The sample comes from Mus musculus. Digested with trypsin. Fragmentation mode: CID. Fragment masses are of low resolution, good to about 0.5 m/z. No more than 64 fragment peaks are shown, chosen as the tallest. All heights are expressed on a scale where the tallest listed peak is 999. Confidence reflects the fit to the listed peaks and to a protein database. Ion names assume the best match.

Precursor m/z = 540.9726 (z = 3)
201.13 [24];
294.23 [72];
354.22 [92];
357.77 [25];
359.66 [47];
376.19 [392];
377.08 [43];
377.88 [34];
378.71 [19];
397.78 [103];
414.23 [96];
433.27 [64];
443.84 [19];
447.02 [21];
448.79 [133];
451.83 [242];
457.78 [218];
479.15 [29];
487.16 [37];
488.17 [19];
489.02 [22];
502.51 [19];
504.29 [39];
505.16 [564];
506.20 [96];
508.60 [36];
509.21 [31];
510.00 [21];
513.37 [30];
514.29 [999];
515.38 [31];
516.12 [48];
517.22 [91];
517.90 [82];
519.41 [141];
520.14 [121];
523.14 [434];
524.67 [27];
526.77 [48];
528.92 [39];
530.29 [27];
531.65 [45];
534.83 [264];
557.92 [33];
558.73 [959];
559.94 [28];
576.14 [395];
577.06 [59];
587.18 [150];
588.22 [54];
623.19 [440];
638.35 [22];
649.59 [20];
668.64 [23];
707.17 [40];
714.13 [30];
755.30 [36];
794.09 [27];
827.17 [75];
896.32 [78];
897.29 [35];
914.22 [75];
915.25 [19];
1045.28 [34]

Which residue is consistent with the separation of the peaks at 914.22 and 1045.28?
gap=131.06; residue=methionine (M); residue mass=131.04

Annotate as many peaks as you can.
| m/z | ion |
|---|---|
| 376.19 | y1 |
| 505.16 | y2 |
| 576.14 | y3 |
| 707.17 | y4 |
| 354.22 | y4^2 |
| 397.78 | y5^2 |
| 517.90 | y7^2 |
| 714.13 | b4 |
| 414.23 | b5^2 |
| 914.22 | b6 |
| 457.78 | b6^2 |
| 1045.28 | b7 |
| 523.14 | b7^2 |
| 558.73 | b8^2 |
| 623.19 | b9^2 |
| 487.16 | y2-H2O |
| 896.32 | b6-H2O |
| 448.79 | b6-H2O^2 |
| 514.29 | b7-H2O^2 |
| 534.83 | precursor-H2O^3 |
| 377.08 | y1 iso1 |
| 506.20 | y2 iso1 |
| 577.06 | y3 iso1 |
| 897.29 | b6-H2O iso1 |
| 915.25 | b6 iso1 |

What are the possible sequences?
1. (+229.16)-VQEQLSMAEK(+229.16), secure

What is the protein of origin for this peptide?
Leucine zipper transcription factor-like protein 1 (Lztfl1, Q9JHQ5), residues 250 to 259.

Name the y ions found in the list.
y1, y2, y3, y4, y5 and y7.

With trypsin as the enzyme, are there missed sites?
The peptide contains none.

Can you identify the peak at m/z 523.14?
The ion b7^2 gives the peak at m/z 523.14; it corresponds to the first 7 residues (VQEQLSM), charge 2+.